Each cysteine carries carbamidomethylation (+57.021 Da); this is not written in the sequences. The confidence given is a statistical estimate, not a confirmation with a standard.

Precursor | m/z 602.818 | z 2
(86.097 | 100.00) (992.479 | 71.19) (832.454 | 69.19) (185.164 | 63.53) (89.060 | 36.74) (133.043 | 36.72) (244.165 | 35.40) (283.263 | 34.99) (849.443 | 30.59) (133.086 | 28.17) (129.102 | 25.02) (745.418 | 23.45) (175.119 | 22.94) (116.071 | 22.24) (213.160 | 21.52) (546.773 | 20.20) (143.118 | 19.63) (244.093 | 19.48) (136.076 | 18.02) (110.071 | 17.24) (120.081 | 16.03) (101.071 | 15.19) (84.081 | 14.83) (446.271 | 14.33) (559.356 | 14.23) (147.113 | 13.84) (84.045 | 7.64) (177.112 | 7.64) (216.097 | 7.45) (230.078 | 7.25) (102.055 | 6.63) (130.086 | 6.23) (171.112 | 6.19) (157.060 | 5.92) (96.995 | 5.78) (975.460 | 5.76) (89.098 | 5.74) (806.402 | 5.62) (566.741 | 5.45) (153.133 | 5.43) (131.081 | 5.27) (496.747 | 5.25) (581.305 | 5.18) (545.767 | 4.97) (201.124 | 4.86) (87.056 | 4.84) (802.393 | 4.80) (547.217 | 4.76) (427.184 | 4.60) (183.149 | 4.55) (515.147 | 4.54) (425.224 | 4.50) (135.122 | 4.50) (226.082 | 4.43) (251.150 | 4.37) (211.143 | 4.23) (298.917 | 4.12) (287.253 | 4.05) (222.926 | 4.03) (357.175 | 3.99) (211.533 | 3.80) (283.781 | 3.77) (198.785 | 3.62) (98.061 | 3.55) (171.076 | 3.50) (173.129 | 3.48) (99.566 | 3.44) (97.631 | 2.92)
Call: LVCSGELSLAR (very high)
Mods: only the fixed ones
Elemental formula: C50H89N15O17S
Calculated monoisotopic mass: 1203.6282 Da
Source protein: CRK SH3-binding GNRP (Rapgef1, Q3UHC1)
Assignments: {"86.097": "immonium L/I", "992.479": "y9", "832.454": "y8", "185.164": "a2", "133.043": "immonium C(cam)", "745.418": "y7", "175.119": "y1", "213.160": "b2", "446.271": "y4", "559.356": "y5", "84.045": "immonium E-H2O", "102.055": "immonium E", "975.460": "y9-NH3", "496.747": "y9++", "201.124": "int. LS", "173.129": "int. LS-CO"}

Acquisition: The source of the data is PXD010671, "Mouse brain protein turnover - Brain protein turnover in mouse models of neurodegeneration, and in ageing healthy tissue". The material is from Mus musculus. Conditions of this sample: medium: heavy lysine (13C6-lysine) diet. The digest was prepared with trypsin. Instrument and fragmentation method: Q Exactive, HCD.